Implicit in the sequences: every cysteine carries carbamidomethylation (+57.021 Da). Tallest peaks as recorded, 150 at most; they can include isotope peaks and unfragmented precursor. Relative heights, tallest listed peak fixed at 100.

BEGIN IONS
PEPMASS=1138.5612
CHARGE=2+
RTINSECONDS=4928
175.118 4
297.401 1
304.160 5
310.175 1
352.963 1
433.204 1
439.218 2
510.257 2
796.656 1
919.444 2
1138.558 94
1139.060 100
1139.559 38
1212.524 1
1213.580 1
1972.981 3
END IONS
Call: [Gln->pyro-Glu]-QVVEAVQAPVQERPEAEEER
Match probability: 0.90
PTMs: cyclisation to pyroglutamate on the N-terminus
Formula: C96H154N28O36
Calculated monoisotopic mass: 2275.1081 Da
Share of listed intensity explained: 98%
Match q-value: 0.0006
Source protein: Ladinin-1 (Lad1, P57016)
Observed mass: 2275.108 Da
Annotation: y1 +R 175.118; y2 +E 304.160; y3 +E 433.204; y16^2 919.444; b3 +[Gln->pyro-Glu]-QVV 310.175; b4 +E 439.218; b5 +A 510.257; b18 1972.981; p^2 1138.558; p^2+i 1139.060; p^2+2i 1139.559

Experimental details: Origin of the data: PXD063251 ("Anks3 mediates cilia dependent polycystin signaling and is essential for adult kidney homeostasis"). Taxon: Mus musculus. Recorded for this sample: strain: Pkd1 flox/flox; Pax8rtTA; TetOCre; material: primary kidney cell culture; extract: anti-Anks3 immunoprecipitate, 75 kDa gel band. Protein digestion was performed with trypsin. Source instrument: Q Exactive Plus.